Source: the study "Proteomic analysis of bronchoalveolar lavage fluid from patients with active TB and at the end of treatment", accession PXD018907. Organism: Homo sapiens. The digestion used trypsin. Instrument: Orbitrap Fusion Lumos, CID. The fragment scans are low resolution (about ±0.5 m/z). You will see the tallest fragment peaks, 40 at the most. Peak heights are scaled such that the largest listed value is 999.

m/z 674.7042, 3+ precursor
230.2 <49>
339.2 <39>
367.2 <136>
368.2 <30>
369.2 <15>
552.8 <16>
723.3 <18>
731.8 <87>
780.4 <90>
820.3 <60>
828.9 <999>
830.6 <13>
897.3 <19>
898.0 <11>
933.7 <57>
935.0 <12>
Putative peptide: [TMT6plex]-HPPPPPFQNQQRPPR [0.90]
PTMs: a TMT 6/10/11-plex tag on the N-terminus; Calculated mass: 2021.0911 Da; Precursor error: -0.1 ppm; Intensity explained: 84%; Source protein: Proline-rich protein 4 (PRR4, Q16378); Organism: Homo sapiens; Order not shown by the fragments: P4-R15
Annotated peaks:
230.2 <49> [n/a]
339.2 <39> [a_1]
367.2 <136> [b_1]
368.2 <30> [b_1 iso1]
369.2 <15> [n/a]
552.8 <16> [n/a]
723.3 <18> [n/a]
731.8 <87> [y_12 2+]
780.4 <90> [y_13 2+]
820.3 <60> [n/a]
828.9 <999> [y_14 2+]
830.6 <13> [n/a]
897.3 <19> [n/a]
898.0 <11> [n/a]
933.7 <57> [n/a]
935.0 <12> [n/a]